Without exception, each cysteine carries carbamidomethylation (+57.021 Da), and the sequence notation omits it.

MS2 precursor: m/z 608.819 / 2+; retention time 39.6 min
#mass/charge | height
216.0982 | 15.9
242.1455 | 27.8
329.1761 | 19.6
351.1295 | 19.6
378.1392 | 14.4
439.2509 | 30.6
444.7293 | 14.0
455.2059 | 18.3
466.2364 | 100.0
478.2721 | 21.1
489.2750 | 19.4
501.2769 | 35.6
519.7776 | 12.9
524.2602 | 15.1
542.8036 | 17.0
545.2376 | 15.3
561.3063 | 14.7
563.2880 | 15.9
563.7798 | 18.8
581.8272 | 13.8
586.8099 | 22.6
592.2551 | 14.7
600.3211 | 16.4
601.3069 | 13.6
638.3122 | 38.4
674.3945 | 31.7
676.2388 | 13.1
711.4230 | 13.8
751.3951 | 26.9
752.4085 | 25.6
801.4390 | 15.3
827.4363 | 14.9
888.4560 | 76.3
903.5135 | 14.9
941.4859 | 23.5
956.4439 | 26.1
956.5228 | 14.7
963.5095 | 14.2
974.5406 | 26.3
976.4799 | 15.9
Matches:
- TNIHLNFTEK (prob. 0.99)
Molecular formula: C54H85N15O17 | Calculated mass: 1215.6248 Da | Matched intensity: 42% | Bond coverage: 5 of 9 | Protein: AsmA-like C-terminal region (SAMN05444388_101602, A0A1M5GWU3) | Species: Flavobacterium johnsoniae | Precursor neutral mass: 1215.623 Da | Order not fixed by the main ion series: T1-N2, N6-T8, E9-K10
Matched peaks:
b2: 216.0982
b3: 329.1761
y7^2+: 444.7293
b4: 466.2364
int NIHL: 478.2721
y8^2+: 501.2769
b5-H2O: 561.3063
y5: 638.3122
y6: 751.3951
y7: 888.4560
b8: 941.4859

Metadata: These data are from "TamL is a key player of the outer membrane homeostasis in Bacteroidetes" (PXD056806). The sample was taken from Flavobacterium johnsoniae. The sample: medium: CYE medium. The digest was prepared with trypsin. The instrument used was timsTOF Pro.